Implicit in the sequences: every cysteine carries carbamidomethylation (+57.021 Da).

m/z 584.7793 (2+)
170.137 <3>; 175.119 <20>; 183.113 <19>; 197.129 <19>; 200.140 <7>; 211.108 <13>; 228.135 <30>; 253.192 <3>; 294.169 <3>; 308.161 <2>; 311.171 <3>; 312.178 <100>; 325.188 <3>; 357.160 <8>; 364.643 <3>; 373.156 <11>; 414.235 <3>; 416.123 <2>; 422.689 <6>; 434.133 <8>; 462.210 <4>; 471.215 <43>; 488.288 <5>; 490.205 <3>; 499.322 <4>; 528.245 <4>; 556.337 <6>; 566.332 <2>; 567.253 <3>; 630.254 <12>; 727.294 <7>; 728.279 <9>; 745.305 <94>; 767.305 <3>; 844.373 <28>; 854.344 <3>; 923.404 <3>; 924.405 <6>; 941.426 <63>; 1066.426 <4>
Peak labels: y2 (312.18); y6 (745.31); y8 (941.43); y8^2+ (471.22); b2 (228.14); y7 (844.37); y1 (175.12); int(PV) (197.13); b2-17 (211.11); int(PVCGTD) (630.25); y6^2+ (373.16); y6-17 (728.28); int(PVC) (357.16); int(CGTD) (434.13); a2 (200.14); y6-18 (727.29); y7^2+ (422.69); y8-17 (924.41); y8-18^2+ (462.21); b5-17 (567.25); int(NPV) (311.17); y6-17^2+ (364.64); b3 (325.19); y2-18 (294.17); b3-17 (308.16)
Best match: LNPVCGTDHR, 0.99
Mods: only the fixed ones
Error: -1.2 ppm
Observed mass: 1167.544 Da
Residues the ladder does not order: L1-N2, C5-D8

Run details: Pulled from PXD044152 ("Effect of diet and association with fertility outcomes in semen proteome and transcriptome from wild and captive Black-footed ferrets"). Source species: Mustela nigripes. Semen from wild and captive black-footed ferrets kept on different diets (wild prairie dog diet, control horsemeat diet, vitamin E supplemented diet, carcass diet) was profiled by proteomics and transcriptomics to explore links between diet, captivity and fertility. For proteomics, semen from animals of the same diet group was pooled because protein amounts were small. Conditions of this sample: material: semen (pooled by diet group); method: C18 nanoLC 60 min, Orbitrap Exploris 480, data-dependent acquisition. Protein digestion was performed with trypsin.